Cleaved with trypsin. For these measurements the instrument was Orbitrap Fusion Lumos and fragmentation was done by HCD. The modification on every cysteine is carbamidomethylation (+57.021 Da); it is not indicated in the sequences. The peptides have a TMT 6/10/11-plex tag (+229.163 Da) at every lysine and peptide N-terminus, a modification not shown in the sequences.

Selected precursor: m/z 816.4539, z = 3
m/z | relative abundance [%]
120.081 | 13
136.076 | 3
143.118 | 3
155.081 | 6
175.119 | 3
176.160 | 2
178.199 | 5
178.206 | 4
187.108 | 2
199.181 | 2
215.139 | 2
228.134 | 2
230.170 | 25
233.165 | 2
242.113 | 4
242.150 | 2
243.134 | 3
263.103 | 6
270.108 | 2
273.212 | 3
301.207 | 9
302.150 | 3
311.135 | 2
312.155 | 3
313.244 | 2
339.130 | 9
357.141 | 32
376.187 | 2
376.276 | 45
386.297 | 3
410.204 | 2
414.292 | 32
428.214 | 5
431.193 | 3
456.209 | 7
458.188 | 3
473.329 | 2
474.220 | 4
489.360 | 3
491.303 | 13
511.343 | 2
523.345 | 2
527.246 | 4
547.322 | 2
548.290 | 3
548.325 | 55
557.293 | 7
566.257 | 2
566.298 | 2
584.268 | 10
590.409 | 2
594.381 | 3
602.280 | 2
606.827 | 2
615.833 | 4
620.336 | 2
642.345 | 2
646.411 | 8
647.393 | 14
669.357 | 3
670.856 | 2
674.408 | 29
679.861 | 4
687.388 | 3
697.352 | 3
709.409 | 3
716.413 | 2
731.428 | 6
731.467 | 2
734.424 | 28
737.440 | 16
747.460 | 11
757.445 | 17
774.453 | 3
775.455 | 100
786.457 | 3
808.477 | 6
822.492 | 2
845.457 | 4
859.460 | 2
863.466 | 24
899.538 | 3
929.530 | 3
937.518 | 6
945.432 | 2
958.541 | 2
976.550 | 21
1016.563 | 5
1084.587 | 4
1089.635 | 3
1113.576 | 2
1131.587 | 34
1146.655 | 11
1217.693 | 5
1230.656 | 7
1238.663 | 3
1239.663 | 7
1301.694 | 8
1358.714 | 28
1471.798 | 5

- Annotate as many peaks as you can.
  775.455 b5 | 548.325 y3 | 376.276 y1 | 1131.587 b9 | 357.141 internal-PGSD | 414.292 b2 | 674.408 b4 | 734.424 y5 | 1358.714 b12 | 230.170 tag ion | 863.466 y6 | 976.550 y7 | 757.445 b5-H2O | 647.393 y4 | 491.303 y2 | 747.460 a5 | 1146.655 y9 | 301.207 b1 | 646.411 a4 | 1301.694 b11 | 456.209 internal-PGSDV | 1230.656 b10 | 155.081 internal-PG | 1016.563 b8 | 1471.798 b13 | 1217.693 y10 | 845.457 y6-H2O | 527.246 internal-PGSDVA | 242.113 internal-PGS | 243.134 internal-IE | 386.297 a2 | 929.530 b7 | 1089.635 y8 | 136.076 imm(Y) | 273.212 a1 | 228.134 internal-VAG | 1113.576 b9-H2O | 511.343 b3 | 242.150 internal-AGI | 187.108 internal-SV | 716.413 y5-H2O | 958.541 y7-H2O | 215.139 internal-IE-CO

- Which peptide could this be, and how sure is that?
  ALPYTPGSDVAGIIESVGDK, almost certain

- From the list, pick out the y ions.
  y1, y2, y3, y4, y5, y6, y7, y8, y9 and y10.

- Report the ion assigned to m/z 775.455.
  Assignment for m/z 775.455: b5, i.e. the first 5 residues (ALPYT), charge 1+.